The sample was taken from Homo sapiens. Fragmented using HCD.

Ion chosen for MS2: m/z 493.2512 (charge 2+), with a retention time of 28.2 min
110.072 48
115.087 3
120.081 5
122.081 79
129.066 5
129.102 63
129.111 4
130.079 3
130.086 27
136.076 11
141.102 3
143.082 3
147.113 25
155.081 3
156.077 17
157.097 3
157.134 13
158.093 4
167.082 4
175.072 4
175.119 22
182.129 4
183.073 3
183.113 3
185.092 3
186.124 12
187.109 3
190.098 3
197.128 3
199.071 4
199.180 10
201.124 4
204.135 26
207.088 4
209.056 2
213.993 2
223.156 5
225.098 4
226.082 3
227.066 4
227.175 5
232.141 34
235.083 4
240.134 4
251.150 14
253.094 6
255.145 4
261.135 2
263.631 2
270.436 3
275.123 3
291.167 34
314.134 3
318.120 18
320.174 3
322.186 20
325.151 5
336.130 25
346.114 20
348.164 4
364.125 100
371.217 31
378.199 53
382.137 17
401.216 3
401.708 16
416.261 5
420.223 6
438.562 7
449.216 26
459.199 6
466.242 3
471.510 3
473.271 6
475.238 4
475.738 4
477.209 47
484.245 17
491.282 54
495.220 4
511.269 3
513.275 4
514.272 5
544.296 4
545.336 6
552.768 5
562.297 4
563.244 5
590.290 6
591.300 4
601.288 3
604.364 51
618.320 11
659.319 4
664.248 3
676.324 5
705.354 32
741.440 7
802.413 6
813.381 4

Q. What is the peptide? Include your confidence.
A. EDHLLSSGK
Est. probability: 0.99

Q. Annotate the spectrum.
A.
364.125: b3-H2O
129.102: y1-H2O
491.282: y5
378.199: y4
604.364: y6
110.072: immonium H
477.209: b4-H2O
291.167: y3
371.217: y7²⁺
130.086: y1-NH3
204.135: y2
147.113: y1
382.137: b3
484.245: precursor-H2O²⁺
251.150: int HL
186.124: y2-H2O
199.180: int LL-CO
473.271: y5-H2O
590.290: b5-H2O
253.094: int DH
227.175: int LL
223.156: int HL-CO
225.098: int DH-CO
495.220: b4
201.124: int LS
175.072: int SS
227.066: b2-H2O
187.109: y2-NH3
183.113: int LS-H2O

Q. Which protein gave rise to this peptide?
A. Tumor necrosis factor receptor superfamily member 10B (TNFRSF10B, O14763), residues 419 to 427.